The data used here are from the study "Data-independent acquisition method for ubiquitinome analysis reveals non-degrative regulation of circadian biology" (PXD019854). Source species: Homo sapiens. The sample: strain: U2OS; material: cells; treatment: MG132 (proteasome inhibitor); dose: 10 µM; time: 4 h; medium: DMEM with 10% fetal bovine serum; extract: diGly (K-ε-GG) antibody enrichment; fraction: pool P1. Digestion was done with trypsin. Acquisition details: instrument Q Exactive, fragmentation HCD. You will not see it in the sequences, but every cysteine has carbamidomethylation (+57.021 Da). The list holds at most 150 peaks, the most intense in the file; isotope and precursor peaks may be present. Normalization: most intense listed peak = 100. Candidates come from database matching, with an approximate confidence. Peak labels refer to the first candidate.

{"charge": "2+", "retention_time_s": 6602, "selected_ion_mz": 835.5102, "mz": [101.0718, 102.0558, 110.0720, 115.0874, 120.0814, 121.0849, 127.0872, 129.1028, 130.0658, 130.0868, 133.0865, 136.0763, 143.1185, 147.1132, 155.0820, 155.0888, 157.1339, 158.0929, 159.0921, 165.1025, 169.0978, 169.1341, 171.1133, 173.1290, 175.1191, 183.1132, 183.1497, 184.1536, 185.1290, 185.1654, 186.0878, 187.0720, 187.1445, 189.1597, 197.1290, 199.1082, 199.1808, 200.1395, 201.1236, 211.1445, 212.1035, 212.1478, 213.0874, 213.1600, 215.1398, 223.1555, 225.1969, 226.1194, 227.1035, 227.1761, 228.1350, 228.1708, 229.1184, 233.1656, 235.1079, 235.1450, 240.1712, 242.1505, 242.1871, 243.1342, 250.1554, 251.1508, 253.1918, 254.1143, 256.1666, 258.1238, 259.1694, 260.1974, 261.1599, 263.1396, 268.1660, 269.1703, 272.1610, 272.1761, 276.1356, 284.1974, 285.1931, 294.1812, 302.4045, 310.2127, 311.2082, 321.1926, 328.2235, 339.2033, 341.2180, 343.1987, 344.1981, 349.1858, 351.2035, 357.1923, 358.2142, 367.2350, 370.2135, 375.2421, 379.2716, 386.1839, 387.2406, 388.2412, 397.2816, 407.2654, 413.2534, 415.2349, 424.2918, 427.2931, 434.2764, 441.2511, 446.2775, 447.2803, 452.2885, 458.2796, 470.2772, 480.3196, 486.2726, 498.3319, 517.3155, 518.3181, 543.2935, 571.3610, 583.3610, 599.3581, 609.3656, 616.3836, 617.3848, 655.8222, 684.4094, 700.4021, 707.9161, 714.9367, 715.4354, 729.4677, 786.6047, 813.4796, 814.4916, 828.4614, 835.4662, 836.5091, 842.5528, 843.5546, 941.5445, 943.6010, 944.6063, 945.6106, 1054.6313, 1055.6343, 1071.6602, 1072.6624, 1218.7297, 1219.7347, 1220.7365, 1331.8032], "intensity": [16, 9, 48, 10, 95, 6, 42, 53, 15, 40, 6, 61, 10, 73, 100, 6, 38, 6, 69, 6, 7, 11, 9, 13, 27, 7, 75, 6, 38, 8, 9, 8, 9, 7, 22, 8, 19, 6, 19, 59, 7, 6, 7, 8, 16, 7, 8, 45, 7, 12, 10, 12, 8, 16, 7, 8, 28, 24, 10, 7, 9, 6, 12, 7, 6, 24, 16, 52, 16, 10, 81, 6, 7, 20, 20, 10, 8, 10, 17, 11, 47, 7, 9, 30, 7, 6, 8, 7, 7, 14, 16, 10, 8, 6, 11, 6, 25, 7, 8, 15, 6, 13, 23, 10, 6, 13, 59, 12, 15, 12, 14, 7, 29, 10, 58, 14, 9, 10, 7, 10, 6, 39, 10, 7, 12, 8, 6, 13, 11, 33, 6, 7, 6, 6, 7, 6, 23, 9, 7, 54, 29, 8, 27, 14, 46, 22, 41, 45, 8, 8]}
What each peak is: 101.0718: Q immonium; 120.0814: F immonium; 121.0849: F immonium iso1; 129.1028: y1-H2O; 130.0868: y1-NH3; 147.1132: y1; 157.1339: a2; 159.0921: W immonium; 185.1290: b2; 226.1194: int AGP; 242.1505: b3; 242.1871: y2-H2O; 260.1974: y2; 268.1660: int GPL; 269.1703: int GPL iso1; 284.1974: int IVA; 310.2127: int TLI-H2O; 311.2082: a4; 321.1926: b4-H2O; 328.2235: int TLI; 339.2033: b4; 343.1987: int QTL; 357.1923: int VAW; 358.2142: int PLF; 397.2816: int LIVA; 415.2349: int GPLF; 424.2918: a5; 427.2931: int TLIV; 434.2764: b5-H2O; 446.2775: y3; 447.2803: y3 iso1; 452.2885: b5; 470.2772: int IVAW; 486.2726: int PLFQ; 517.3155: y4; 518.3181: y4 iso1; 571.3610: a6; 599.3581: b6; 616.3836: y5; 617.3848: y5 iso1; 700.4021: int PLFQTL; 714.9367: y12++; 715.4354: y12++ iso1; 729.4677: y6; 828.4614: b8; 842.5528: y7; 843.5546: y7 iso1; 941.5445: b9; 943.6010: y8; 944.6063: y8 iso1; 945.6106: y8 iso2; 1054.6313: b10; 1055.6343: b10 iso1; 1071.6602: y9; 1072.6624: y9 iso1; 1218.7297: y10; 1219.7347: y10 iso1; 1220.7365: y10 iso2; 1331.8032: y11
Ranking: {"LAGPLFQTLIVAWIK": "almost certain"}
Modifications: none; Elemental formula: C83H132N18O18; From protein: Ral GTPase-activating protein subunit alpha-1 (RALGAPA1, Q6GYQ0); Residues: 616-630; Residues whose order the peaks leave open: L1-A2